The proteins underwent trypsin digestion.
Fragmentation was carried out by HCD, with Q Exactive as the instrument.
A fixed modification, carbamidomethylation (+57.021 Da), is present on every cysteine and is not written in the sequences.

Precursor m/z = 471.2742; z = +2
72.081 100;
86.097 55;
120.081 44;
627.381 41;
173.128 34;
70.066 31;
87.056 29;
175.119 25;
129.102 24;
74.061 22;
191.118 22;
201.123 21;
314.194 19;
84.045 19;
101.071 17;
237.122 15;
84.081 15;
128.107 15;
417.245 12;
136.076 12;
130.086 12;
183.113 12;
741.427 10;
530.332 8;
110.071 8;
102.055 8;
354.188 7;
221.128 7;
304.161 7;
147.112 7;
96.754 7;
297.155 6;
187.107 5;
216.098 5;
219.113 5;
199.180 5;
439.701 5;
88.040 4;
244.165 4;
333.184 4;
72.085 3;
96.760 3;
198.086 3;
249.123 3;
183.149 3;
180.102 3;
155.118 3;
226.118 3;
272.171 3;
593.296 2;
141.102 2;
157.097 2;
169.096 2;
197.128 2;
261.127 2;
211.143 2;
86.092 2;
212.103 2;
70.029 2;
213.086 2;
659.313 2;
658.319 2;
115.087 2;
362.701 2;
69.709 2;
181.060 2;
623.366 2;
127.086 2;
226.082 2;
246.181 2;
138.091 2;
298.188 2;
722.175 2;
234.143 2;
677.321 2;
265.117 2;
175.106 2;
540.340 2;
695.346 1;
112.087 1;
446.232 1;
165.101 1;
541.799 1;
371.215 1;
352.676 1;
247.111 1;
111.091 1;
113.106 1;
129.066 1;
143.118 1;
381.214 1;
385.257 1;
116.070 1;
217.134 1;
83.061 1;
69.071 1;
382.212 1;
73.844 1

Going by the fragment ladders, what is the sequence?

From precursor m/z 471.2742 and charge 2+, the neutral mass comes to 940.534 Da.

Reading the y ions from the C-terminus, with water plus a proton (19.018) as the start:
y1 175.119: +156.101 = R
y2 304.161: +129.042 = E
y3 417.245: +113.084 = L/I
y4 530.332: +113.087 = L/I
y5 627.381: +97.049 = P
y6 741.427: +114.046 = N
From the final y ion to the full peptide (MH+): 200.11 = maybe L/I + S, or T + V; order not shown

Reading, N- to C-terminus: <200.11>NPLLER (unresolved stretches are given as masses). L = Leu or Ile.

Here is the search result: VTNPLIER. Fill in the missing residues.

- VT: calculated 200.116, observed 200.11
Total: 940.534 Da calculated, 940.534 Da from the precursor.

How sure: 0.99
Fragment annotation: 72.081: imm V | 86.097: imm L/I | 627.381: y5 | 173.128: a2 | 70.066: imm P | 87.056: imm N | 175.119: y1 | 74.061: imm T | 201.123: b2 | 314.194: y5++ | 84.045: imm E-H2O | 417.245: y3 | 183.113: b2-H2O | 741.427: y6 | 530.332: y4 | 102.055: imm E | 304.161: y2 | 297.155: b3-H2O | 216.098: internal TN | 198.086: internal TN-H2O | 183.149: internal PL-CO | 211.143: internal PL | 212.103: internal NP | 362.701: y6-NH3++ | 112.087: imm R-NH3 | 371.215: y6++